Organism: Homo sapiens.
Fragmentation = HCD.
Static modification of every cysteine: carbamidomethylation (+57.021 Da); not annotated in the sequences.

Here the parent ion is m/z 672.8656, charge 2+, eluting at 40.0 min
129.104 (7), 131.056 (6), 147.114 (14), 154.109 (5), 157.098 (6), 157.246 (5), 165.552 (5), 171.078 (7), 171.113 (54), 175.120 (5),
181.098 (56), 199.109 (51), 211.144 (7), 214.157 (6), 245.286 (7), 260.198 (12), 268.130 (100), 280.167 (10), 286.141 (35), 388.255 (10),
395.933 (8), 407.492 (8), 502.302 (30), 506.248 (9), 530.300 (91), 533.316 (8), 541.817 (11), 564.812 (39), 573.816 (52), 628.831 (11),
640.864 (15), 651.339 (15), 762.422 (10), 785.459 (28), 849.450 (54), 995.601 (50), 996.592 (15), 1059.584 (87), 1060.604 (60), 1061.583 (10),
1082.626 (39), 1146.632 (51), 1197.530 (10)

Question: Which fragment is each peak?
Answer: 147.114 y1 +K, 260.198 y2 +I, 388.255 y3 +Q, 502.302 y4 +N, 762.422 y6 +M[+15.9949]I, 849.450 y7 +S, 1059.584 y9 +PL, 530.300 y9++, 1146.632 y10 +S, 573.816 y10++, 199.109 b2 +PT, 286.141 b3 +S, 129.104 y1-H2O, 785.459 y7-CH4SO, 1082.626 y10-CH4SO, 541.817 y10-CH4SO++, 564.812 y10-H2O++, 181.098 b2-H2O, 268.130 b3-H2O, 171.113 a2, 640.864 prec-CH4SO++, 211.144 int. PL

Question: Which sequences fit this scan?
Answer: PTSPLSM[+15.9949]INQIK, very high

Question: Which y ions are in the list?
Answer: y1, y2, y3, y4, y6, y7, y9 and y10.

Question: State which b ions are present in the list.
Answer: b2 and b3.

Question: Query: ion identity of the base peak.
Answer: m/z 268.130 represents b3-H2O, namely the first 3 residues (PTS), charge 1+ after loss of water.